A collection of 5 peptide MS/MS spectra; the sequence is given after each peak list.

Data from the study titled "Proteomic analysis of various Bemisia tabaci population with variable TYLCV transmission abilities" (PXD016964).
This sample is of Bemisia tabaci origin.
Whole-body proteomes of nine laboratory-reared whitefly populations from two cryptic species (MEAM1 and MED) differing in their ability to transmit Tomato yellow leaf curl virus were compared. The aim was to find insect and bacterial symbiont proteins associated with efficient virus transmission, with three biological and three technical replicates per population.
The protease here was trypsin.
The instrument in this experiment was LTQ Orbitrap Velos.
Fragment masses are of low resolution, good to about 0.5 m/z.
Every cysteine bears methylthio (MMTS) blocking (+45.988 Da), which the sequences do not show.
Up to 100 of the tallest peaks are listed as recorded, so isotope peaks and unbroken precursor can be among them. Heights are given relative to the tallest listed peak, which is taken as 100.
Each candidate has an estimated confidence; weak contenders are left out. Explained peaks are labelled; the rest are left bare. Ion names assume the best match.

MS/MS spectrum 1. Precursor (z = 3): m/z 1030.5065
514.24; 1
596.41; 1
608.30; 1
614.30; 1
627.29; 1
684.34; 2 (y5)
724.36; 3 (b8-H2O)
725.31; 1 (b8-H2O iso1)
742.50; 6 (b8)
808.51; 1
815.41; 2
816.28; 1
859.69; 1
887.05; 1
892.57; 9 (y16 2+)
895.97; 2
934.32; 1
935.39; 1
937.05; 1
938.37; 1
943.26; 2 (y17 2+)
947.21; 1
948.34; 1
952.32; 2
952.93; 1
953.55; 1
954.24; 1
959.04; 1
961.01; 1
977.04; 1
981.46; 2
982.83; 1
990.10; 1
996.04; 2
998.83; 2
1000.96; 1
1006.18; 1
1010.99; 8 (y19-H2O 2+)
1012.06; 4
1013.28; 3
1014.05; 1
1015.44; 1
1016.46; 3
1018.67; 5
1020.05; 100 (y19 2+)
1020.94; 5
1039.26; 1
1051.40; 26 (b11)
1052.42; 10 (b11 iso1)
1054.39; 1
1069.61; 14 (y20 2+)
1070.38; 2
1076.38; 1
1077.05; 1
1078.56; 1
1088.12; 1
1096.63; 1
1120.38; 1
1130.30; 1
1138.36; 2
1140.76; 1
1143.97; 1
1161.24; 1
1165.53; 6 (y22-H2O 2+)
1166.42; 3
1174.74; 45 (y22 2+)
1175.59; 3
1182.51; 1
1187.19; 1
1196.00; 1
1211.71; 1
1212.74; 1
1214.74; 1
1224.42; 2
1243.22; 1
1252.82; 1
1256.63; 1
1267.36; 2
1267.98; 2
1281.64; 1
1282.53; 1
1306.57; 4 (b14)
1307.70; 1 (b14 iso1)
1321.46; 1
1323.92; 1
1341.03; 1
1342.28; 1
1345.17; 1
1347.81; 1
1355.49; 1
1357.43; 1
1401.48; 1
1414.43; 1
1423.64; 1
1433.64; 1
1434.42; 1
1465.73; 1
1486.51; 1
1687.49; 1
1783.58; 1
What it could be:
- QAAIDSGVPIVPGTPGPVTTTDEAMQFCLK [0.90]

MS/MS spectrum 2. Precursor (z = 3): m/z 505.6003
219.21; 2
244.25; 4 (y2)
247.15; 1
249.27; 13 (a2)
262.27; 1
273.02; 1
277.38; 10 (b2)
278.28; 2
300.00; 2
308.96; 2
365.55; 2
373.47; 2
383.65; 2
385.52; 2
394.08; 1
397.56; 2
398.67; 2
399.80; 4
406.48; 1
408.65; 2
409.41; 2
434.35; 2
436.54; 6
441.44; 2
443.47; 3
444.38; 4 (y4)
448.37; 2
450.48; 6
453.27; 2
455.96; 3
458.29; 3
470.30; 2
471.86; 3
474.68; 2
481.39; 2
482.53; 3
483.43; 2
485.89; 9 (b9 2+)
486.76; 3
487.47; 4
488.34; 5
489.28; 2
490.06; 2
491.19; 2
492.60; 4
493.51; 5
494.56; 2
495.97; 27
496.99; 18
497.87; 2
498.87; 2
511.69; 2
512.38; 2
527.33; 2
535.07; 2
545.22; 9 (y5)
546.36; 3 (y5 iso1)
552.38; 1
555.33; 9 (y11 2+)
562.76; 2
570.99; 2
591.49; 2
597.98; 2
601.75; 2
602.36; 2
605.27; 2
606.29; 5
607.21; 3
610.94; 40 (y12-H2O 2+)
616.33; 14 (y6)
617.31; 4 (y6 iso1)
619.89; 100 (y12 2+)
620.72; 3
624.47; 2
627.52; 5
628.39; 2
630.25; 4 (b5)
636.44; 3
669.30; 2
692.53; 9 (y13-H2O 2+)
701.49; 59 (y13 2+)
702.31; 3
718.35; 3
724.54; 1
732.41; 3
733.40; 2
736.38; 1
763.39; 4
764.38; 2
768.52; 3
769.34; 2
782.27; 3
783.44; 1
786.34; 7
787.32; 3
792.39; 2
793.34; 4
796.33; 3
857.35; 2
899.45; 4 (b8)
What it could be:
- IYESHVGIATAEPK [0.99]

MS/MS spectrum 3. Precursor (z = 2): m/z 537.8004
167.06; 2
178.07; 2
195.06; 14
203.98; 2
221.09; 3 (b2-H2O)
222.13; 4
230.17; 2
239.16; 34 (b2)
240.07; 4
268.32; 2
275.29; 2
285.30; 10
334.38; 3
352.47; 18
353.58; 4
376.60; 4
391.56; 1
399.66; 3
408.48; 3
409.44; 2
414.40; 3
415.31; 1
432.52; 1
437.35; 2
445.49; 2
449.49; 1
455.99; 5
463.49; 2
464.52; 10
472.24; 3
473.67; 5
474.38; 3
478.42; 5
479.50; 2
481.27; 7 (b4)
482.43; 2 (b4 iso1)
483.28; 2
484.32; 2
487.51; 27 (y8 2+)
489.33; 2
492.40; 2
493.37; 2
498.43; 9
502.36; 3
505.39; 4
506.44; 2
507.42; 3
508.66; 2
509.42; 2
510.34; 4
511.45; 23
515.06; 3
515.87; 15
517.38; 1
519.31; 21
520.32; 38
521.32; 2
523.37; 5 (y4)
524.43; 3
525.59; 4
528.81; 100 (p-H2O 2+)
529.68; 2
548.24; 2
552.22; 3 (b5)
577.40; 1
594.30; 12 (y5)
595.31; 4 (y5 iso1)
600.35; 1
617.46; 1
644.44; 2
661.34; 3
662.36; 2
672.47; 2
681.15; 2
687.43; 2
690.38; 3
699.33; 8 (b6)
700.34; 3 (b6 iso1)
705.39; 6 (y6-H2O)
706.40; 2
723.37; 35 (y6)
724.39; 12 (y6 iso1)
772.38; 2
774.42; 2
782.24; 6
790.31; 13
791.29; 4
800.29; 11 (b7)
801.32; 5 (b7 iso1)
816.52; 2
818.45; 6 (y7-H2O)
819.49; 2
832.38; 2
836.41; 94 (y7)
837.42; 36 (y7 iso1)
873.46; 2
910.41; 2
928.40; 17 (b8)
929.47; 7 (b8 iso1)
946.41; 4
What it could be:
- THLEAFTKK [0.99]

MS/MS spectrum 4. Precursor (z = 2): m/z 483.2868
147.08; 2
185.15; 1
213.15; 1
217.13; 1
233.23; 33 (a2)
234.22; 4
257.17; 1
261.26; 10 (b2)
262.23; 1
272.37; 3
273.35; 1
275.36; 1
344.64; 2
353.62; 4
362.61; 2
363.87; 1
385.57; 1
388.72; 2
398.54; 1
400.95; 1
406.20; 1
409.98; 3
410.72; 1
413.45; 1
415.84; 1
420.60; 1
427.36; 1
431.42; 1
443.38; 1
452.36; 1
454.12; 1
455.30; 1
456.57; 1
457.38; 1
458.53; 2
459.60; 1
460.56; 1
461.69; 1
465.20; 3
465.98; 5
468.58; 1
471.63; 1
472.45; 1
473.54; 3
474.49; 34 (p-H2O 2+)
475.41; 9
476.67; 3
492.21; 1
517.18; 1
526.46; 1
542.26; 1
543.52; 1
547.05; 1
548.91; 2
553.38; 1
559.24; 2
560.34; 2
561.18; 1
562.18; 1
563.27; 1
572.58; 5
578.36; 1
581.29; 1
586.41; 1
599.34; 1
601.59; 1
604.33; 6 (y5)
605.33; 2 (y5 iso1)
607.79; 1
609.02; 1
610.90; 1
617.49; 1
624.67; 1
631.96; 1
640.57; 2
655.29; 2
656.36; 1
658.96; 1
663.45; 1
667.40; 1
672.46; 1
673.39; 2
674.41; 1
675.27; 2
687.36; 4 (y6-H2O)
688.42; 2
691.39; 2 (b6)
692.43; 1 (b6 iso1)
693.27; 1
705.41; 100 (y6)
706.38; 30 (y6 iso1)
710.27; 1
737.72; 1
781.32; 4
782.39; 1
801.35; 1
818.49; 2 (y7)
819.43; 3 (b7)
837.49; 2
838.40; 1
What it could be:
- FITESLKK [0.99]

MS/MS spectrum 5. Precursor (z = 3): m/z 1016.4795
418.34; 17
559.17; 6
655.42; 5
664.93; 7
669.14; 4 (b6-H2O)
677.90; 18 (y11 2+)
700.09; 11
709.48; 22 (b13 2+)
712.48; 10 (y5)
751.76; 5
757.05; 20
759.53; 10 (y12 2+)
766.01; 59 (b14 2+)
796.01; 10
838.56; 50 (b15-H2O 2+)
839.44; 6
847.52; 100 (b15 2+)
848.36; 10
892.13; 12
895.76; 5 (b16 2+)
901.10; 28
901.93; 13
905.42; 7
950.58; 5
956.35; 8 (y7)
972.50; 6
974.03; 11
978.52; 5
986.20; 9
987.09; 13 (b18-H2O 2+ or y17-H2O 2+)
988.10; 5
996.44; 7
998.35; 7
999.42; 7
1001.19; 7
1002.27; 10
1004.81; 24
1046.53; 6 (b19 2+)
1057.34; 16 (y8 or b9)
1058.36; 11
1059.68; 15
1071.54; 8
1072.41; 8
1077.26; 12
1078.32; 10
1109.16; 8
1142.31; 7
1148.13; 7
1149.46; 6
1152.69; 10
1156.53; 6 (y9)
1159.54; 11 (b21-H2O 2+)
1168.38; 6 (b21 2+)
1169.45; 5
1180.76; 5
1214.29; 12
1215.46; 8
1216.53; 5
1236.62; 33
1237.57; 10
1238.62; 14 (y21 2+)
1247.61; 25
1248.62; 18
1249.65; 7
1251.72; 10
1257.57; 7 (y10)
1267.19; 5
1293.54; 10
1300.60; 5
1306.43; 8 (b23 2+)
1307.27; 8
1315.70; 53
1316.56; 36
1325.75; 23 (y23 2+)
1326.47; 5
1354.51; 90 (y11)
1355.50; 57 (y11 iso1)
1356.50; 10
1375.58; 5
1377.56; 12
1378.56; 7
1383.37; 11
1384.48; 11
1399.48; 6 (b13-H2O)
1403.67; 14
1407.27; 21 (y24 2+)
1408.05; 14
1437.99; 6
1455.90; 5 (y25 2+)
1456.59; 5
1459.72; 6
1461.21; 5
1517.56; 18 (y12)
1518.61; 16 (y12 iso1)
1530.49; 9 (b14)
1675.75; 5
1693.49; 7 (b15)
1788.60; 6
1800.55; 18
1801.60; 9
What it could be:
- HPYSSDRDVMSAALYPTVTEDYLNFR [0.99]